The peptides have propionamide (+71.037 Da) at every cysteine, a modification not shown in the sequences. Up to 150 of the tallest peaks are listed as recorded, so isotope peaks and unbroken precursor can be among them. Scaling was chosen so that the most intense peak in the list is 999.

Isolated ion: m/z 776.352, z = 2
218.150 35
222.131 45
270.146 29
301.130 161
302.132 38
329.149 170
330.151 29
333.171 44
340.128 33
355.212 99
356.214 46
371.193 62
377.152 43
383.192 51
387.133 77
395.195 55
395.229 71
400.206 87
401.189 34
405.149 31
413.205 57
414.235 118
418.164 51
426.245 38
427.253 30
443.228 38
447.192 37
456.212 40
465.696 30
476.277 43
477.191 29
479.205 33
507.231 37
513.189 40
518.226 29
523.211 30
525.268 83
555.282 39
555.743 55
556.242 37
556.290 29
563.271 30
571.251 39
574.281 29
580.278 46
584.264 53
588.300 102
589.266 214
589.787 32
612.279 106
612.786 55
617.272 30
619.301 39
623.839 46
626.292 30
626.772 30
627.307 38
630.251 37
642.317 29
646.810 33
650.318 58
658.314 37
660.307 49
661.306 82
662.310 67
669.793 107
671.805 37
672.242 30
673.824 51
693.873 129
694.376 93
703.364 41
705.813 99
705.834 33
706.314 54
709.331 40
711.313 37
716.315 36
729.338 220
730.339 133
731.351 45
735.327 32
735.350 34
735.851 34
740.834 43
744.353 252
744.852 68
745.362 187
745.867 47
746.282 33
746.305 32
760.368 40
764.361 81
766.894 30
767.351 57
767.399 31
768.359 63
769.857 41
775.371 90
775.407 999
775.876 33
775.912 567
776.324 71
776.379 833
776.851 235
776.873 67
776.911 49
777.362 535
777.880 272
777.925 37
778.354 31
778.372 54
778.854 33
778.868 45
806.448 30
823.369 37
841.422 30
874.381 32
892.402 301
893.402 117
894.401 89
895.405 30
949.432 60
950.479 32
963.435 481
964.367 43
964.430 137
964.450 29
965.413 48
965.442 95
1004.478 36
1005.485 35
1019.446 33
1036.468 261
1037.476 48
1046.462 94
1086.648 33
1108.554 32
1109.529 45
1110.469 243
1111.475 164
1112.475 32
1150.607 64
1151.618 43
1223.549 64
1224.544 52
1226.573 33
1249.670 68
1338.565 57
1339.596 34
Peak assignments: 218.150 -> y2, 355.212 -> y3, 426.245 -> y4, 555.282 -> y5, 729.338 -> y6, 892.402 -> y7, 963.435 -> y8, 1110.469 -> y9, 555.743 -> y9++, 1223.549 -> y10, 612.279 -> y10++, 1338.565 -> y11, 669.793 -> y11++, 740.834 -> y13++, 329.149 -> b4, 589.266 -> b6, 660.307 -> b7, 823.369 -> b8, 711.313 -> y6-H2O, 874.381 -> y7-H2O, 525.268 -> b6-CH4SO, 571.251 -> b6-H2O, 744.353 -> parent-CH4SO++, 767.351 -> parent-H2O++, 371.193 -> internal AADL, 447.192 -> internal ADLM[+15.9949], 330.151 -> b4 isotope, 356.214 -> y3 isotope, 556.242 -> y9++ isotope, 556.290 -> y5 isotope, 612.786 -> y10++ isotope, 730.339 -> y6 isotope, 744.852 -> parent-CH4SO++ isotope, 893.402 -> y7 isotope, 894.401 -> y7 2nd isotope, 895.405 -> y7 3rd isotope, 964.430 -> y8 isotope, 965.442 -> y8 2nd isotope, 1111.475 -> y9 isotope, 1112.475 -> y9 2nd isotope, 1224.544 -> y10 isotope
Ranking:
1) AAADLM[+15.9949]AYCEAHAK	0.99
Modified residues: oxidation on M6; Elemental formula: C65H102N18O22S2; Calculated mass: 1550.6857 Da; Intensity explained: 32%; Cleavages seen: 11 of 13; Species: Homo sapiens; Measured neutral mass: 1550.689 Da; Order taken from the database: A13-K14
Likely interfering peptide: ETCLSGQNCTDIK [z=2] - 518.226 -> b4, 650.318 -> y5, 764.361 -> y6, 1036.468 -> y9

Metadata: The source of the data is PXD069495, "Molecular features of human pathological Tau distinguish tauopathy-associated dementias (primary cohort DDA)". Taxonomy: Homo sapiens. Sample details: material: cerebral cortex; clinical group: chronic traumatic encephalopathy; extract: sarkosyl-insoluble fraction. The protease here was trypsin. The mass spectrometer was timsTOF Pro.